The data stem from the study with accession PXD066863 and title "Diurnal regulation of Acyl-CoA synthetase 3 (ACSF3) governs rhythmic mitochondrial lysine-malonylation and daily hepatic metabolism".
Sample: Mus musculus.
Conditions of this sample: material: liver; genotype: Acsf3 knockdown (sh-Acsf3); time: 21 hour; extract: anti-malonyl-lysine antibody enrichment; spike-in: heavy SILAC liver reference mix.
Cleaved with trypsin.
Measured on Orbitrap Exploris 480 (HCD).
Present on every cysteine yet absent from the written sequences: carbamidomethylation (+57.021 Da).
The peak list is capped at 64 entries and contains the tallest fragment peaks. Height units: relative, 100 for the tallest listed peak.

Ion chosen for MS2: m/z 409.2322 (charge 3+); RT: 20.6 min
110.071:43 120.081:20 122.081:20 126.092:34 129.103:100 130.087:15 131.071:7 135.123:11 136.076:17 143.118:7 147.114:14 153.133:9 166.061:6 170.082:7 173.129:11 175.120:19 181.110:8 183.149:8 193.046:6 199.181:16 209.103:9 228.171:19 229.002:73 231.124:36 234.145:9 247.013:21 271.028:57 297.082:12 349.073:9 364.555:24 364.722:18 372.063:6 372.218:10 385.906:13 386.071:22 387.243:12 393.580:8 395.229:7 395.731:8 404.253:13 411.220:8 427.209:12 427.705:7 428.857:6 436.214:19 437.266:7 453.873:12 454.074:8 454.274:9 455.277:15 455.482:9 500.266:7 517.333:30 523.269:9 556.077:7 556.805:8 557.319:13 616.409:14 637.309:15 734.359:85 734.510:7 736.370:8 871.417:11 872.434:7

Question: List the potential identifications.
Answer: IIKHPNFNSR
Conf.: 0.99

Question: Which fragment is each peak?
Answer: 110.071 -> imm(H), 120.081 -> imm(F), 175.120 -> y_1+, 199.181 -> a_2+, 427.209 -> y_7-H2O++, 427.705 -> y_7-NH3++, 436.214 -> y_7++, 500.266 -> y_8++, 523.269 -> y_4+, 556.805 -> y_9++, 637.309 -> y_5+, 734.359 -> y_6+, 871.417 -> y_7+

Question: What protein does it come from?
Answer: Trypsin-4 (Try4, Q9R0T7), residues 93 to 102; number of other genes with the same peptide: 1.

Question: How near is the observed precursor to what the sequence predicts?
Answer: The calculated value is m/z 409.2315, and the resulting error is +1.7 ppm.

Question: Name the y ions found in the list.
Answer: y1, y4, y5, y6, y7, y8 and y9.

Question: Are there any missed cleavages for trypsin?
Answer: Yes: after K3 (1 in all).